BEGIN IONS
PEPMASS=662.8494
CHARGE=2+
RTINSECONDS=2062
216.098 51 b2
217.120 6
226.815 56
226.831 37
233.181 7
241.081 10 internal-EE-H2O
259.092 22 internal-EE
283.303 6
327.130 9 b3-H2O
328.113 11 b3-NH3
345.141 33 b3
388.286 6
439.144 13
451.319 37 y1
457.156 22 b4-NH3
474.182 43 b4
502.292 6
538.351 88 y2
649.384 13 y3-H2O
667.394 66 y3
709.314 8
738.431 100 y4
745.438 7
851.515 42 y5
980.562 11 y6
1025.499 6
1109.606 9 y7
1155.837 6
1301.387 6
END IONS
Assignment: SQEEIAESK[TMTpro]
ID confidence: very strong, 99%
Modified residues: a TMTpro tag on K9 | Chemical formula: C49[13C]7H94N12[15N]2O22 | Calculated mass: 1323.6843 Da | Error: -0.0 ppm | Backbone bonds with an ion: 7 of 8 | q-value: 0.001 | Protein's organism: Bdellovibrio bacteriovorus | Precursor neutral mass: 1323.684 Da | Order not shown by the fragments: S1-Q2

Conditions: Digestion of the proteins employed trypsin. These spectra were measured on Orbitrap Fusion Lumos.